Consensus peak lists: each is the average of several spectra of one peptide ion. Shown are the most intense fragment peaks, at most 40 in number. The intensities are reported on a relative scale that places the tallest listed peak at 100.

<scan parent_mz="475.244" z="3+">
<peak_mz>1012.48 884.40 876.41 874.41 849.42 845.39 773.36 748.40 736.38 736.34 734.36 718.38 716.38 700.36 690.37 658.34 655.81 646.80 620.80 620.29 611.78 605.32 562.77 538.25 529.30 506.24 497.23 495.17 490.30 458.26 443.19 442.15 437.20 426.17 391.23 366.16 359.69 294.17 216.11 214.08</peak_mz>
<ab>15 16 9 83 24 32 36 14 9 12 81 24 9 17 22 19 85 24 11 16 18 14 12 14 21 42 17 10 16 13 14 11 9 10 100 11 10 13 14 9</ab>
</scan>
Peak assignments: y4 = 458.26, y5 +A = 529.30, y6 +E = 658.34, y7 +D = 773.36, y8 +T = 874.41, y9²⁺ +H = 506.24, y10²⁺ +L = 562.77, y11²⁺ +D = 620.29, y12²⁺ +A = 655.81, y9-H2O²⁺ = 497.23, y11-NH3²⁺ = 611.78, y12-H2O²⁺ = 646.80, int. ADLH = 437.20, y11²⁺ isotope = 620.80
Candidate sequences:
- IADLHTDEASPVR (very high)
PTMs: none; Molecular formula: C60H98N18O22; Calculated monoisotopic mass: 1422.7103 Da; Bond coverage: 9 of 12

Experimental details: The sample was prepared from Zea mays. Fragmentation by CID.